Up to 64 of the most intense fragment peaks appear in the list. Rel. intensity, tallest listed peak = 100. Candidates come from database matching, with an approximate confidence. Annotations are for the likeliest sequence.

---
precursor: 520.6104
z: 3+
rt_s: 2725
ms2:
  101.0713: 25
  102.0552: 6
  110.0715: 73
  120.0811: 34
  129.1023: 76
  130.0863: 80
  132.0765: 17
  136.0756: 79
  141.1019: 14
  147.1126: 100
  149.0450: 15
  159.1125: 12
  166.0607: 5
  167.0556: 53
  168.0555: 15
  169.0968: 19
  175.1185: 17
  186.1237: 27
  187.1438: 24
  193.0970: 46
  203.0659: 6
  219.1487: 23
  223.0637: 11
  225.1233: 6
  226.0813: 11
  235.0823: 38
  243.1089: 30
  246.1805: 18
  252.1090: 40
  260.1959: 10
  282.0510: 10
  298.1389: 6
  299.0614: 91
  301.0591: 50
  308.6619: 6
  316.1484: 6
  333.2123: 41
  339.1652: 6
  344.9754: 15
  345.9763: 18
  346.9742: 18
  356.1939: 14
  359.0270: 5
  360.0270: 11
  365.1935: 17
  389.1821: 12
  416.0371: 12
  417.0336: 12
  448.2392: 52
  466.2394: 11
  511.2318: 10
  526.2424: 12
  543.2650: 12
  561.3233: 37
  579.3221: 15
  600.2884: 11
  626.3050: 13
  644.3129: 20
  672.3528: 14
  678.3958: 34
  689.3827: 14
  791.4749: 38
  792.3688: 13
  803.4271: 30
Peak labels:
147.1126 y1
246.1805 y2
333.2123 y3
448.2392 y4
561.3233 y5
689.3827 y6
803.4271 y7
543.2650 b4
644.3129 b5
129.1023 y1-H2O
130.0863 y1-NH3
672.3528 y6-NH3
389.1821 b3-NH3
526.2424 b4-NH3
626.3050 b5-H2O
298.1389 int(IDS-H2O)
316.1484 int(IDS)
356.1939 int(LNQ)
466.2394 int(HTLN)
101.0713 Imm-Q
110.0715 Imm-H
136.0756 Imm-Y
Best match: (cam)-GYKHTLNQIDSVK (0.45) / GYK(cam)HTLNQIDSVK (0.15) / GYKH(cam)TLNQIDSVK (0.15)
Positional isomers that this scan does not fully resolve.
Measured neutral mass: 1558.809 Da

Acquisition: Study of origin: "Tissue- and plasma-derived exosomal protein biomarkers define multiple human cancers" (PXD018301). Species in the dataset: Homo sapiens and Mus musculus. The study profiles the proteome of exosomes and exomeres from cancer cell lines, tissue explants, plasma and other bodily fluids to find pan-exosome markers and cancer-specific exosomal protein biomarkers. Sample conditions: strain: Pan02 (pancreatic cancer cell line); material: exosomes from cell culture supernatant; extract: sequential ultracentrifugation, tryptic digest. Cleavage enzyme: trypsin. Spectra were acquired by HCD fragmentation.